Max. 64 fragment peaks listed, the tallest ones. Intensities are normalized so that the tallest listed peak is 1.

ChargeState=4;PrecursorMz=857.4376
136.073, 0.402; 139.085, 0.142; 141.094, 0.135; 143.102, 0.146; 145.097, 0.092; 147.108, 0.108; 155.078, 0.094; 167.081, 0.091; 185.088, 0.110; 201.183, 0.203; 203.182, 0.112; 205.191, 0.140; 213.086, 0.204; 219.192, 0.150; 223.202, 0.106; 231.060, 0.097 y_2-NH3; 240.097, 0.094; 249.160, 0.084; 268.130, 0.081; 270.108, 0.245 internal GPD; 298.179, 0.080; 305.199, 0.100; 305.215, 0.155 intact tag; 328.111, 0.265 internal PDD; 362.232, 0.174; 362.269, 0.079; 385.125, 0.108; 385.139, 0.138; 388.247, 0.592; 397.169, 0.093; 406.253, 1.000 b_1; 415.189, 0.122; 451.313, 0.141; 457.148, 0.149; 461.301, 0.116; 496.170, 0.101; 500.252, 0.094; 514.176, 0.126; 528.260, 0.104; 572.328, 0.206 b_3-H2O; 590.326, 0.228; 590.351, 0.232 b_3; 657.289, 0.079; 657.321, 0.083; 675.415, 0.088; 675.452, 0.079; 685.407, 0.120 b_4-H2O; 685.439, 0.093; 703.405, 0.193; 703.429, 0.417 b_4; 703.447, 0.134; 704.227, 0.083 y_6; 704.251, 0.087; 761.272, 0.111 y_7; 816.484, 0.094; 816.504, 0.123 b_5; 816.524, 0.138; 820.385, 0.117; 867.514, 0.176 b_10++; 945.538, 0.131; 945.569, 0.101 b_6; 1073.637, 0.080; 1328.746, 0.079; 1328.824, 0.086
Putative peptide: [iTRAQ8plex]-TPSLLEQEVK[iTRAQ8plex]PSTELEYLGPDDEND, probability 90%
Molecular formula: C135[13C]14H236N34[15N]2O55; Precursor error: +0.8 ppm; Bonds covered: 8 of 24; Precursor neutral mass: 3425.721 Da; Order not shown by the fragments: P2-S3, Q7-K10, P11-L18, P20-D25

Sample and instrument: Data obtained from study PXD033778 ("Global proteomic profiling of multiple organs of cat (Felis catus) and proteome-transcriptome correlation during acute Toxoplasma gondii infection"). Species of origin: Felis catus. Sample details: time: 7 days post-infection. The proteins were cleaved with trypsin. The measurements were made on TripleTOF 5600.